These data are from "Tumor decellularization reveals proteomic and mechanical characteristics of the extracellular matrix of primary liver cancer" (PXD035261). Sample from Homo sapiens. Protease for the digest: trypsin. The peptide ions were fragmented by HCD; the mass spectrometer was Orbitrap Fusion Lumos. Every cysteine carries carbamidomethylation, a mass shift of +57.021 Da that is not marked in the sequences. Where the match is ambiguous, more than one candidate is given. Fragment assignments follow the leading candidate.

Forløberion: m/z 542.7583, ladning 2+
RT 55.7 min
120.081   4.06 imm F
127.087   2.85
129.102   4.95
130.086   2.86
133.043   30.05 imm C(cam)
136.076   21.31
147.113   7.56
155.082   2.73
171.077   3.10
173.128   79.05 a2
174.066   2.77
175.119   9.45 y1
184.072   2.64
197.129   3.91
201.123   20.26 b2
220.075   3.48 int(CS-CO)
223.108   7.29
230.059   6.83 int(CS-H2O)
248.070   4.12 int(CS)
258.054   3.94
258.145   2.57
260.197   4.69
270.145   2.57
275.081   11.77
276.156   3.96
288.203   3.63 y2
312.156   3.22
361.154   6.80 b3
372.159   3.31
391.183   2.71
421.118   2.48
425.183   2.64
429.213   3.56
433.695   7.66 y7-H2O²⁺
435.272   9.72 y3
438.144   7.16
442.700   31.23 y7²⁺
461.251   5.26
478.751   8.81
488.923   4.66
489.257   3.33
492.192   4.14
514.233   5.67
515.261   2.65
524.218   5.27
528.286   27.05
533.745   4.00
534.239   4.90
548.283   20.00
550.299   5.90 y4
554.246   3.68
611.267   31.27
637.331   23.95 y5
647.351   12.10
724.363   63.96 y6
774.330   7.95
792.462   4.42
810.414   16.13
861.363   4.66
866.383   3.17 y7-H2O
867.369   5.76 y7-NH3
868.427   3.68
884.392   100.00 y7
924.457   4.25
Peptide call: SLCSSDFIR (99%)
Modifications: only the fixed ones
Precursor mass error: +0.1 ppm
Backbone bonds with an ion: 7 of 8
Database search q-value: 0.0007
Protein: CD27 antigen (CD27, P26842)
Protein positions: 183-191
Protein's organism: Homo sapiens
Observed mass: 1083.502 Da
Residues the ladder does not order: S1-L2